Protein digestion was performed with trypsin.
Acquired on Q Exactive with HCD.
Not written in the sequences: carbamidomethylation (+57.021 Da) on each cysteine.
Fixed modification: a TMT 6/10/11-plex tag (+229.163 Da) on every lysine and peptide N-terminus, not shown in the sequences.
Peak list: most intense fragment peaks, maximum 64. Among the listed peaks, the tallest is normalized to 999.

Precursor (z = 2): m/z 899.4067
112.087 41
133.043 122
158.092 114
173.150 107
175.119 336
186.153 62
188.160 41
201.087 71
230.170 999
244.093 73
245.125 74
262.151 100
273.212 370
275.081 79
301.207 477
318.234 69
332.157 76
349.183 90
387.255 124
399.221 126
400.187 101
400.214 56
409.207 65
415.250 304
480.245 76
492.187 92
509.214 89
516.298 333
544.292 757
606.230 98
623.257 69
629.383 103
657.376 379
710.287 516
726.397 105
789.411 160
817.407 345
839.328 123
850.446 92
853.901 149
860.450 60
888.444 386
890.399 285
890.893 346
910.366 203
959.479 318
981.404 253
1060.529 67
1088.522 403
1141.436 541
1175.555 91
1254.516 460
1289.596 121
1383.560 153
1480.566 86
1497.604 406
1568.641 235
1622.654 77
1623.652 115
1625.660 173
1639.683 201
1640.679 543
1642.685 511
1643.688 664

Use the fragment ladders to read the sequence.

Precursor m/z 899.4067, charge 2+, neutral mass 1796.799 Da.

y series from the C-terminal end, starting value H2O + H+ (19.018):
y1 175.119: +156.101 = R
y2 262.151: +87.032 = S
y3 349.183: +87.032 = S
y4 509.214: +160.031 = C(+57.02)
y5 623.257: +114.043 = N
y6 710.287: +87.030 = S
y7 839.328: +129.041 = E
y8 910.366: +71.038 = A
y9 981.404: +71.038 = A
y10 1141.436: +160.032 = C(+57.02)
y11 1254.516: +113.080 = L/I
y12 1383.560: +129.044 = E
y13 1497.604: +114.044 = N
Subtract the last y ion from the whole peptide (MH+): 300.20 = A with the terminal +229.16

For the b series, read from the N-terminus and start from a proton (1.007):
b1 301.207: +300.200 = A with the terminal +229.16
b2 415.250: +114.043 = N
b3 544.292: +129.042 = E
b4 657.376: +113.084 = L/I
b5 817.407: +160.031 = C(+57.02)
b6 888.444: +71.037 = A
b7 959.479: +71.035 = A
b8 1088.522: +129.043 = E
b9 1175.555: +87.033 = S
b10 1289.596: +114.041 = N

The matching peptide is ANELCAAESNCSSR; 1796.798 Da is its calculated mass. The steps do not tell L from I, so the letters chosen there are not shown by the ladders.

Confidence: 0.99
Peak assignments:
* 175.119 = y1
* 262.151 = y2
* 349.183 = y3
* 509.214 = y4
* 623.257 = y5
* 710.287 = y6
* 839.328 = y7
* 910.366 = y8
* 981.404 = y9
* 1141.436 = y10
* 1254.516 = y11
* 1383.560 = y12
* 1497.604 = y13
* 301.207 = b1
* 415.250 = b2
* 544.292 = b3
* 657.376 = b4
* 817.407 = b5
* 888.444 = b6
* 959.479 = b7
* 1088.522 = b8
* 1175.555 = b9
* 1289.596 = b10
* 158.092 = y1-NH3
* 245.125 = y2-NH3
* 332.157 = y3-NH3
* 492.187 = y4-NH3
* 606.230 = y5-NH3
* 1480.566 = y13-NH3
* 273.212 = a1
* 387.255 = a2
* 516.298 = a3
* 629.383 = a4
* 789.411 = a5
* 860.450 = a6
* 1060.529 = a8
* 890.399 = precursor-H2O++
* 890.893 = precursor-NH3++
* 201.087 = int. AE
* 244.093 = int. NE
* 275.081 = int. NC
* 112.087 = immonium R-NH3
* 133.043 = immonium C(cam)
* 230.170 = cleaved tag